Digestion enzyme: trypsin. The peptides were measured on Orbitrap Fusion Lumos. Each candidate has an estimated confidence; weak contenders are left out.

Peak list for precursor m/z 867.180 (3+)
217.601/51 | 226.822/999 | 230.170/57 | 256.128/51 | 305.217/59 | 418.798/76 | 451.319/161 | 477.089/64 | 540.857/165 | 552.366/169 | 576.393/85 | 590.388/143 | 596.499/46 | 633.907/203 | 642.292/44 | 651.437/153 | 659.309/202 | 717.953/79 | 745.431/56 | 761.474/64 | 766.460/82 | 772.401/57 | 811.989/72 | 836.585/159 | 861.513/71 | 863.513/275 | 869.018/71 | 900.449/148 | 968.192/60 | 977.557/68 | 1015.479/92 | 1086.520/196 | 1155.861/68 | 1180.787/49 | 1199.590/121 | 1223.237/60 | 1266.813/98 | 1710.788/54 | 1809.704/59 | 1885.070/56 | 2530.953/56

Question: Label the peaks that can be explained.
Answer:
| m/z | ion |
|---|---|
| 451.319 | y1 |
| 552.366 | y2 |
| 651.437 | y3 |
| 766.460 | y4 |
| 863.513 | y5 |
| 977.557 | y6 |
| 836.585 | b2 |
| 418.798 | b2(2+) |
| 540.857 | b4(2+) |
| 590.388 | b5(2+) |
| 1266.813 | b6 |
| 633.907 | b6(2+) |
| 717.953 | b8(2+) |
| 761.474 | b9(2+) |
| 811.989 | b10(2+) |
| 869.018 | b11(2+) |
| 861.513 | precursor-17(3+) |
| 256.128 | internal SPA |
| 305.217 | whole tag |

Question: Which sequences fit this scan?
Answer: [+304.2071]-K[+304.2071]VPFVSPASTNPDVTK[+304.2071] [99%]

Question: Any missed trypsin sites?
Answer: The missed-cleavage count is 1, with no cut after K1.

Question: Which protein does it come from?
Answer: Branched-chain amino acid ABC transporter, amino acid-binding protein (Bd3385, Q6MHZ9), residues 116 to 131.